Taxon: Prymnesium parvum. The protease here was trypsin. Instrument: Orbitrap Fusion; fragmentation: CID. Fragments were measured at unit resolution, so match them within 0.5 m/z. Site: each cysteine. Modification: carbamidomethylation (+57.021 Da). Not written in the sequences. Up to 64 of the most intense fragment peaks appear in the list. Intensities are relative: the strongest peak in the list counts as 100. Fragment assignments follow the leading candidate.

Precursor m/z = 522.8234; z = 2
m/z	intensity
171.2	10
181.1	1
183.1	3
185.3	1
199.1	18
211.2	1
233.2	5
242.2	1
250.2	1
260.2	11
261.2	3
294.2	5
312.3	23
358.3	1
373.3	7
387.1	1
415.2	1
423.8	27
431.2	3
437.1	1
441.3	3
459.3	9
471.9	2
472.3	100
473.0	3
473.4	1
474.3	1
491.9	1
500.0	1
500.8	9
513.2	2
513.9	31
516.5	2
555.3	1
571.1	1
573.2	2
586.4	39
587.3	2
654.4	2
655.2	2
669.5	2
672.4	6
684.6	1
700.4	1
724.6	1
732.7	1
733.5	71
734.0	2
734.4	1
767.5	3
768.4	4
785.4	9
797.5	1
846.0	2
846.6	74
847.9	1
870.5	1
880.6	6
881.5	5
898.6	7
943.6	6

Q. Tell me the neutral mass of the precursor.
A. It is 1043.632 Da, since (m/z − 1.00728) × 2 gives that value.

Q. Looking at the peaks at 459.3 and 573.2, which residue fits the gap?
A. Delta = 113.9; match: asparagine (N) (residue mass 114.0).

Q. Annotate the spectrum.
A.
| m/z | ion |
|---|---|
| 260.2 | y2 |
| 373.3 | y3 |
| 472.3 | y4 |
| 586.4 | y5 |
| 733.5 | y6 |
| 846.6 | y7 |
| 423.8 | y7++ |
| 943.6 | y8 |
| 199.1 | b2 |
| 312.3 | b3 |
| 459.3 | b4 |
| 573.2 | b5 |
| 672.4 | b6 |
| 785.4 | b7 |
| 898.6 | b8 |
| 294.2 | b3-H2O |
| 441.3 | b4-H2O |
| 767.5 | b7-H2O |
| 768.4 | b7-NH3 |
| 880.6 | b8-H2O |
| 171.2 | a2 |
| 431.2 | a4 |
| 513.9 | prec-H2O++ |
| 587.3 | y5 isotope |

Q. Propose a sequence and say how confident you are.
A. TPLFNVLLK (0.99)

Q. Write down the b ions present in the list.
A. b2, b3, b4, b5, b6, b7 and b8.

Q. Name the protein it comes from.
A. AMP-dependent synthetase/ligase domain-containing protein (AB1Y20_017771, A0AB34JMP8), residues 480 to 488.

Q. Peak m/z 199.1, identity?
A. m/z 199.1, ion b2, the first 2 residues (TP), charge 1+.